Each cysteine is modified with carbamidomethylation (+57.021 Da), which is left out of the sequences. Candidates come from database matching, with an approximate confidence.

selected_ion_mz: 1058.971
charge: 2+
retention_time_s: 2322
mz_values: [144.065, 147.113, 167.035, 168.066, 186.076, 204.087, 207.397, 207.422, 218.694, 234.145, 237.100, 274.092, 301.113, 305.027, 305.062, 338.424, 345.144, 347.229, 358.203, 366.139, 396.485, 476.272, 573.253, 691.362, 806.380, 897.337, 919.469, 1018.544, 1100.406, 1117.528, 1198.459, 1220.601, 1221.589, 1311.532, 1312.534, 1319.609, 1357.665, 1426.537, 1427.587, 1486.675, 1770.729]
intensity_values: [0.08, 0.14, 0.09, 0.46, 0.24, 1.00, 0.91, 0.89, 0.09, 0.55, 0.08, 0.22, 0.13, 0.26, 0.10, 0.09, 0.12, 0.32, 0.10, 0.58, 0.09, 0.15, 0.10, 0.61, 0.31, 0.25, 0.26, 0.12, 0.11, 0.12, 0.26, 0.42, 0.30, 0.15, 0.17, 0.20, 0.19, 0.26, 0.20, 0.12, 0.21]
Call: ANDESNEHSDVIDSQELSK
Estimated confidence: near certain, 99%
Modified residues: none | Matched intensity: 39% | Backbone bonds with an ion: 12 of 18 | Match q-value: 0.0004 | Protein match: Osteopontin (SPP1, P10451) | Protein positions: 250-268 | Species: Homo sapiens | Neutral mass: 2115.927 Da
Explained peaks: 147.113 = y1; 234.145 = y2; 301.113 = b3; 347.229 = y3; 476.272 = y4; 691.362 = y6; 806.380 = y7; 897.337 = b8; 919.469 = y8; 1018.544 = y9; 1198.459 = b11; 1220.601 = y11; 1311.532 = b12; 1312.534 = b12 iso1; 1357.665 = y12; 1486.675 = y13; 1770.729 = b16

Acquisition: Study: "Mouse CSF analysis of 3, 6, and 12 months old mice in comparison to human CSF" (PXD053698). Organisms in this study: Homo sapiens and Mus musculus. The study develops an improved cisterna magna sampling method that yields larger volumes of blood-free cerebrospinal fluid from individual mice. Mouse CSF from wild-type mice at 3, 6 and 12 months, including repeated sampling of the same mice, was profiled by label-free proteomics and compared with human CSF from subjects without neurological disease. Cleavage enzyme: trypsin. The peptide ions were fragmented by HCD; the mass spectrometer was Q Exactive.